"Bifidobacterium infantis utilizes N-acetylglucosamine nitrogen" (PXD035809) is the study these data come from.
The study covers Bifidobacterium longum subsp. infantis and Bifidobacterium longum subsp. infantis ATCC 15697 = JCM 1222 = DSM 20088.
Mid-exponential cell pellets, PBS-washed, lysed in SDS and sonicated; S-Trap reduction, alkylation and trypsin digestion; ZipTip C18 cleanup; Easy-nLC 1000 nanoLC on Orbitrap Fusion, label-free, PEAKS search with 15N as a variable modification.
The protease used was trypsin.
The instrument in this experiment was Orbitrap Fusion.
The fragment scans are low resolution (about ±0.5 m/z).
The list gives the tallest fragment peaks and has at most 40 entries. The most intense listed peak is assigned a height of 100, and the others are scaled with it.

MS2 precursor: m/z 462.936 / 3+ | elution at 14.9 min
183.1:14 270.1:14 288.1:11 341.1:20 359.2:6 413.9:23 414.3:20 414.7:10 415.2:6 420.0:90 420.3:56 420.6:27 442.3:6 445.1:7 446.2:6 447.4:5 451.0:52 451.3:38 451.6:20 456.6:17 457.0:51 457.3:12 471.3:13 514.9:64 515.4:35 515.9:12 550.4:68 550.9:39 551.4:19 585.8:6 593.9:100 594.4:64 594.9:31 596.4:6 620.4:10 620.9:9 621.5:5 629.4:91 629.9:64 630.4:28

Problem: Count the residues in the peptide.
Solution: The peptide has 14 residues.

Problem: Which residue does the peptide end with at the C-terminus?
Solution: It is lysine (K).

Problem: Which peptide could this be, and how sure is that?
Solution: [Acetyl]-SASASATVAKPVKK (99%)

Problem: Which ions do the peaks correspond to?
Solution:
ion	m/z
y10(2+)	514.9
y11(2+)	550.4
y12(2+)	593.9
y13(2+)	629.4
y13(3+)	420.0
b3	288.1
b2-H2O	183.1
b3-H2O	270.1
b4-H2O	341.1
y4 or y9(2+)	471.3
precursor-H2O(3+)	457.0

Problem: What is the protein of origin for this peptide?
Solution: Major facilitator superfamily MFS_1 (Blon_0360, B7GMX8, Bifidobacterium longum), residues 19 to 32.

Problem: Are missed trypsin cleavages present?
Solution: Yes, 1: after K13.